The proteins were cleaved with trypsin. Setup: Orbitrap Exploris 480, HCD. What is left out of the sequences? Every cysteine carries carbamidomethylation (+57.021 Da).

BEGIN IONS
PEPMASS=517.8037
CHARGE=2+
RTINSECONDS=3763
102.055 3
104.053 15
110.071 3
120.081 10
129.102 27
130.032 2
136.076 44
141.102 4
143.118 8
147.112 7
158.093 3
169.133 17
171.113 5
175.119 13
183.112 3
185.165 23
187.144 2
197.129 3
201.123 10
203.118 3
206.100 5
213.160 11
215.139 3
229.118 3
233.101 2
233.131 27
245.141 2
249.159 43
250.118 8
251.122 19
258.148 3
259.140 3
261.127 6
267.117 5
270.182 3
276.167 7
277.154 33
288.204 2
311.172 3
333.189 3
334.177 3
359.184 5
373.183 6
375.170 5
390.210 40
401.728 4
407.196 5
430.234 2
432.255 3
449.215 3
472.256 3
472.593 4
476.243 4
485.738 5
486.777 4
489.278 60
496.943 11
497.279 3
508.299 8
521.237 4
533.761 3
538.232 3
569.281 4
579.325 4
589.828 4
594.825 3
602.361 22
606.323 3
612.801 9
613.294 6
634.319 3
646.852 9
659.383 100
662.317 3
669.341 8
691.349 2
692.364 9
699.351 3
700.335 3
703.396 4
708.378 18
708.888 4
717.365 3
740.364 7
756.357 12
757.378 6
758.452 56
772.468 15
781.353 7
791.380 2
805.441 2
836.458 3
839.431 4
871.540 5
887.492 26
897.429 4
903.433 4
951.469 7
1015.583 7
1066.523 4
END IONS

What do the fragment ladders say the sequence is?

The precursor, m/z 517.8037 with charge state 2+, has neutral mass 1033.593 Da.

Take water plus a proton (19.018) as the start and read the y series from the C-terminus:
y1 175.119: +156.101 = R
y3 390.210: +215.091 = a gap (could be N + T, or Q + S, in either order)
y4 489.278: +99.068 = V
y5 602.361: +113.083 = L/I
y6 659.383: +57.022 = G
y7 758.452: +99.069 = V
y8 871.540: +113.088 = L/I
Spacing between the final y ion and MH+: 163.06 = Y

Sequence with mass gaps: YLVGLV<215.091>R. I and L are not distinguished.

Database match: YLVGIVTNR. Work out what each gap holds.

TN weighs 215.091, for the gap of 215.091.
Whole peptide: calculated 1033.592 Da, measured 1033.593.

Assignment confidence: 98%
Ion assignments: 175.12 -> y1+, 390.21 -> y3+, 489.28 -> y4+, 245.14 -> y4++, 602.36 -> y5+, 659.38 -> y6+, 758.45 -> y7+, 871.54 -> y8+, 277.15 -> b2+, 158.09 -> y1-NH3+, 373.18 -> y3-NH3+, 472.26 -> y4-NH3+, 249.16 -> a2+, 143.12 -> internal GI-CO, 171.11 -> internal GI, 183.11 -> internal VT-H2O, 185.17 -> internal LV-CO, 201.12 -> internal VT, 213.16 -> internal LV, 270.18 -> internal LVG, 136.08 -> immonium Y
Likely interfering peptide: M(ox)INYKDLGLVNTR [z=3] - 261.13 -> b2+, 276.17 -> y2+, 375.17 -> b3+, 538.23 -> b4+, 772.47 -> y7+, 781.35 -> b6+, 887.49 -> y8+, 1015.58 -> y9+